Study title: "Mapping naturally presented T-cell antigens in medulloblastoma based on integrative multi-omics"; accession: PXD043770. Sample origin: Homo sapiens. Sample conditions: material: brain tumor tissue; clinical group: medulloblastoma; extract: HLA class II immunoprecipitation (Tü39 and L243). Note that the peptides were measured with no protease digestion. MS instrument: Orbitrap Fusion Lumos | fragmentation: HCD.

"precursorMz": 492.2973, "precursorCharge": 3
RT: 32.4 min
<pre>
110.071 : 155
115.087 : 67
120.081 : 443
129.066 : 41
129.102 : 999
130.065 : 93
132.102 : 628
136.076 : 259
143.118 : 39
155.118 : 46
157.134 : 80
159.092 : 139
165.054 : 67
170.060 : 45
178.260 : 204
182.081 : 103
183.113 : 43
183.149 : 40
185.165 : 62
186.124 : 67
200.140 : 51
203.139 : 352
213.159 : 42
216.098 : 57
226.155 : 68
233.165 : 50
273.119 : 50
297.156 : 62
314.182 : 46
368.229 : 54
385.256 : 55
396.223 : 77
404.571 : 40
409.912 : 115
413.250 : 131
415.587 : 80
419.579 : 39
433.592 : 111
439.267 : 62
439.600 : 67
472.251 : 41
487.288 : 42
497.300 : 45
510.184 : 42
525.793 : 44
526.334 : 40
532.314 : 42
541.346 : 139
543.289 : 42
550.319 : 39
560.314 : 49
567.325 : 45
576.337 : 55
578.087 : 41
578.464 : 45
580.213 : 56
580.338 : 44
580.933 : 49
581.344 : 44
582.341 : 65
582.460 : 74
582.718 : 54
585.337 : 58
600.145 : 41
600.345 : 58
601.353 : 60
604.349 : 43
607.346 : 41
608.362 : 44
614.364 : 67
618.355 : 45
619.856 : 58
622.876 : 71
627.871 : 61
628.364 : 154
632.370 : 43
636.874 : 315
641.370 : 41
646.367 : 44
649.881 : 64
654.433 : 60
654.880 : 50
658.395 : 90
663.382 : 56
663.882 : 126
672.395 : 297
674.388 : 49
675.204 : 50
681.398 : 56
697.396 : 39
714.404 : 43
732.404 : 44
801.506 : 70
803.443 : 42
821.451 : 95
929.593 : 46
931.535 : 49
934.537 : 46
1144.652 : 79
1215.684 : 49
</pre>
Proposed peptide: KANVKIFKSQGAAL - 0.99
PTMs: none; Molecular formula: C67H115N19O18; Precursor error: +2.2 ppm; Explained intensity: 39%; Order taken from the database: K1-A2, S9-G11
Fragment assignments:
120.081 immonium F
132.102 y1
183.113 b2-17
200.140 b2
203.139 y2
273.119 int(SQG)
297.156 b3-17
314.182 b3
385.256 a4
396.223 b4-17
413.250 b4
541.346 b5
601.353 b11^2+
627.871 b12-18^2+
628.364 b12-17^2+
636.874 b12^2+
654.433 b6
663.382 b13-18^2+
663.882 b13-17^2+
672.395 b13^2+
674.388 y7
801.506 b7
803.443 y8-18
821.451 y8
929.593 b8
934.537 y9